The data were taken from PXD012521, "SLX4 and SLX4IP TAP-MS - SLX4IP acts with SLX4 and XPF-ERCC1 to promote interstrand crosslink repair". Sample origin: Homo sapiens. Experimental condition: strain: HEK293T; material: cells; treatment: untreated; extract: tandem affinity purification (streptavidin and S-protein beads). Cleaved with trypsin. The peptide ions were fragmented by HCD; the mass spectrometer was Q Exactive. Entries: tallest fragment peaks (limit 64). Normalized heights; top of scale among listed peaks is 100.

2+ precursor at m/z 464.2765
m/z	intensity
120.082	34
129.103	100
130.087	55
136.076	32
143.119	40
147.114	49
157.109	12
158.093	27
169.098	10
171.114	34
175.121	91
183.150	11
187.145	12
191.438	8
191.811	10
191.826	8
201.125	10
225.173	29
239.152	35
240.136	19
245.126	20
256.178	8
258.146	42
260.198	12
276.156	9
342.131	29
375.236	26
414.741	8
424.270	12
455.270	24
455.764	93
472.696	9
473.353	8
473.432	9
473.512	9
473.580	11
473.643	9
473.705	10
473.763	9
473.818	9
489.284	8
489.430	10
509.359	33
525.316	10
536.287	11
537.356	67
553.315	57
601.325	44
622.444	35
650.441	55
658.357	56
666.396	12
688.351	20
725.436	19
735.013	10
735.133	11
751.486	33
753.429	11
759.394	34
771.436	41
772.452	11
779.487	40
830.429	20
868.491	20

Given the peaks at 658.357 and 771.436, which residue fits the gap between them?
Observed 113.079, residue mass 113.084, matched to leucine or isoleucine (L/I).

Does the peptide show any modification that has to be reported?
No, none to report.

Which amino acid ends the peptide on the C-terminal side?
Arginine (R)

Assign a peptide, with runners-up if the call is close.
RIGPELSR [very strong]

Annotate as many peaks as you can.
455.76 is precursor-NH3^2+; 175.12 is y1; 553.32 is b5; 658.36 is y6; 601.33 is y5; 771.44 is y7; 158.09 is y1-NH3; 375.24 is y3; 455.27 is precursor-H2O^2+; 245.13 is y2-NH3; 725.44 is a7; 424.27 is b4; 666.40 is b6; 157.11 is y1-H2O; 753.43 is b7; 536.29 is b5-NH3; 525.32 is a5

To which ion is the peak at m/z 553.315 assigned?
m/z 553.315 is identified as b5, representing the first 5 residues (RIGPE), charge 1+.

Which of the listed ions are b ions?
b4, b5, b6 and b7.

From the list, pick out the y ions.
y1, y3, y5, y6 and y7.